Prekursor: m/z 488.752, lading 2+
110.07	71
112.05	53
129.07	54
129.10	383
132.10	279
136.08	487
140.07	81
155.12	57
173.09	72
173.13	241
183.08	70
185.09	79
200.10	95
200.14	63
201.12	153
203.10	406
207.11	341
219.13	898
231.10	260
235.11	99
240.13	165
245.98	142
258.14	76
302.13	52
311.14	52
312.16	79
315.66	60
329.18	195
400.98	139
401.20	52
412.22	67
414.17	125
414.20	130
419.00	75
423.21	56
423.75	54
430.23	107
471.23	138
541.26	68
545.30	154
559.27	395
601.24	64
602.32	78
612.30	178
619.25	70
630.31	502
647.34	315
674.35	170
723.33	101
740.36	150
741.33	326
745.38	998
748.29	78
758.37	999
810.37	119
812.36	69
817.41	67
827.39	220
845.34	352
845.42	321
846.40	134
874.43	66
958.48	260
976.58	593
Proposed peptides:
1. KEATEAQSL | confident
Molecular formula: C40H69N11O17
Calculated mass: 975.4873 Da
Neutral mass: 975.489 Da
Order not shown by the fragments: K1-E2
Labelled peaks: {"132.10": "y1", "219.13": "y2", "258.14": "b2", "329.18": "b3", "430.23": "b4", "559.27": "b5", "630.31": "b6", "315.66": "b6²⁺", "758.37": "b7", "423.21": "b8²⁺", "201.12": "y2-H2O", "240.13": "b2-H2O", "312.16": "b3-NH3", "412.22": "b4-H2O", "541.26": "b5-H2O", "612.30": "b6-H2O", "740.36": "b7-H2O", "741.33": "b7-NH3", "827.39": "b8-H2O", "414.20": "b8-H2O²⁺", "602.32": "a6", "173.09": "AT internal", "200.10": "AQ internal", "203.10": "TE-CO internal", "231.10": "TE internal", "302.13": "EAT internal"}

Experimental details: Material from Homo sapiens was analysed. Recorded for this sample: material: primary tumor tissue (large intestine); clinical group: colorectal adenocarcinoma; extract: HLA class I peptides (W6/32 immunoprecipitation). No protease was used to prepare these peptides. Mass spectrometer used: Orbitrap Ascend.